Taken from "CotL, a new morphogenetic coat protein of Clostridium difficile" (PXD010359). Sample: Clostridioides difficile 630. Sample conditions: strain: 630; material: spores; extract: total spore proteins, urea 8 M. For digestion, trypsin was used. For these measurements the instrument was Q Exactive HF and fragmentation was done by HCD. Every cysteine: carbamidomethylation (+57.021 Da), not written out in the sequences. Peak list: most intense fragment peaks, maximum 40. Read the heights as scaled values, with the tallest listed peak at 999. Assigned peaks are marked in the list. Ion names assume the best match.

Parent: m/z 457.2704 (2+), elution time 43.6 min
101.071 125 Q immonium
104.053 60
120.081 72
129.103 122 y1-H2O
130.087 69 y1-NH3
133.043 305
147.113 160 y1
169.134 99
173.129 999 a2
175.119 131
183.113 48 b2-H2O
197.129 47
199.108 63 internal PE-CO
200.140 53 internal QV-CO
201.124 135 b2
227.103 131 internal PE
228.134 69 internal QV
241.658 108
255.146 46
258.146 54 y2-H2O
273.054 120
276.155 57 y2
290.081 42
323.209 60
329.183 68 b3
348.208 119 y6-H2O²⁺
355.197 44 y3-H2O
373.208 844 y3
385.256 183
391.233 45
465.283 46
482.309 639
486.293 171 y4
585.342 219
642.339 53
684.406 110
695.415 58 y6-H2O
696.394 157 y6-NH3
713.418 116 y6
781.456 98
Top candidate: SLQVLPEK, 99%
Chemical formula: C41H72N10O13; Calculated monoisotopic mass: 912.5280 Da; Precursor mass error: -2.0 ppm; Bond coverage: 6 of 7; Organism: Clostridioides difficile; Precursor neutral mass: 912.526 Da; Order not shown by the fragments: S1-L2